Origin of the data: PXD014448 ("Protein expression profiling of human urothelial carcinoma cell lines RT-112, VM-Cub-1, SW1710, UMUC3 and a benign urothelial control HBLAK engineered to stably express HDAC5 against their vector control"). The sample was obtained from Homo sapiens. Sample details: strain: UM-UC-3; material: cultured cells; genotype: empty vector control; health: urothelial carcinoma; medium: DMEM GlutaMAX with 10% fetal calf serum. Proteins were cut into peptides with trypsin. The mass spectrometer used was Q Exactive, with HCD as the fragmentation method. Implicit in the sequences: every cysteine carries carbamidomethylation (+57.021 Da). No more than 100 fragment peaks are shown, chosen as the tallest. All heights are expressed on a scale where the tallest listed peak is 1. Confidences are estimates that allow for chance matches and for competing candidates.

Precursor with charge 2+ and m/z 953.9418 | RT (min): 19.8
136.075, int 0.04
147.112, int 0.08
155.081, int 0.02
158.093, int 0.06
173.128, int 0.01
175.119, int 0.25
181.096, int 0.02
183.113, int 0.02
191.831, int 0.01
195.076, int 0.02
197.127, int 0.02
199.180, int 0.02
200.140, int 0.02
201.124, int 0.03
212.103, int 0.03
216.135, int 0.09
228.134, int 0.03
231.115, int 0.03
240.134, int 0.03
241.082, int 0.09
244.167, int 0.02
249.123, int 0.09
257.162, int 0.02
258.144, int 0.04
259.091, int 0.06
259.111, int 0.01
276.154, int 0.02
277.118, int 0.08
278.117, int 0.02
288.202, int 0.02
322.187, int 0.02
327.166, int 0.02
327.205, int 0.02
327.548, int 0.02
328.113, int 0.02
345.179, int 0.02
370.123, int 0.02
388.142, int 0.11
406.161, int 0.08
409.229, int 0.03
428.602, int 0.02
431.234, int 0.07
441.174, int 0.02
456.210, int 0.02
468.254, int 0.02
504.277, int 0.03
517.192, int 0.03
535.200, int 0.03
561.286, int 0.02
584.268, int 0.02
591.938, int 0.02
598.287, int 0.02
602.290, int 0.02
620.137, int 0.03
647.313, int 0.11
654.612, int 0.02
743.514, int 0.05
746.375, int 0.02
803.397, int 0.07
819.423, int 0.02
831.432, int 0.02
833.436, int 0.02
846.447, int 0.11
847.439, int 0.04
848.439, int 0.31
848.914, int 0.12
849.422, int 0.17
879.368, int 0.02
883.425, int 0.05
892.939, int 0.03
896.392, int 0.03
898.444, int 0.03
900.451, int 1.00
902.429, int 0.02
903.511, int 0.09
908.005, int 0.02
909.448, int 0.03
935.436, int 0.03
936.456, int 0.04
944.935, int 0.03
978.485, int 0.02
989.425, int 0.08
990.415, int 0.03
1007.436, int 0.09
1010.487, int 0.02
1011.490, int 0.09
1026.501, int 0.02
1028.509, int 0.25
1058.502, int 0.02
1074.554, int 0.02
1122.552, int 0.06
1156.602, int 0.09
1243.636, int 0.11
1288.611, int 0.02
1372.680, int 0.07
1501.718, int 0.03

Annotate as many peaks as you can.
175.12 = y1, 431.23 = y3, 647.31 = y5, 746.38 = y6, 803.40 = y7, 900.45 = y8, 1028.51 = y9, 1156.60 = y10, 1243.64 = y11, 1372.68 = y12, 1501.72 = y13, 277.12 = b2, 406.16 = b3, 535.20 = b4, 879.37 = b7, 1007.44 = b8, 158.09 = y1-NH3, 883.43 = y8-NH3, 1010.49 = y9-H2O, 1011.49 = y9-NH3, 259.11 = b2-H2O, 517.19 = b4-H2O, 989.43 = b8-H2O, 990.42 = b8-NH3, 249.12 = a2, 944.94 = p-H2O 2+, 155.08 = internal-PG, 216.14 = internal-SK, 241.08 = internal-EE-H2O, 257.16 = internal-KQ, 259.09 = internal-EE, 327.17 = internal-ESK-H2O, 345.18 = internal-ESK

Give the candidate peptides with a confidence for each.
EFEEESKQPGVSEQQR [99%]

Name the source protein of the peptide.
Metastasis-associated protein MTA2 (MTA2, O94776), residues 65 to 80.

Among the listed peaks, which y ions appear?
y1, y3, y5, y6, y7, y8, y9, y10, y11, y12 and y13.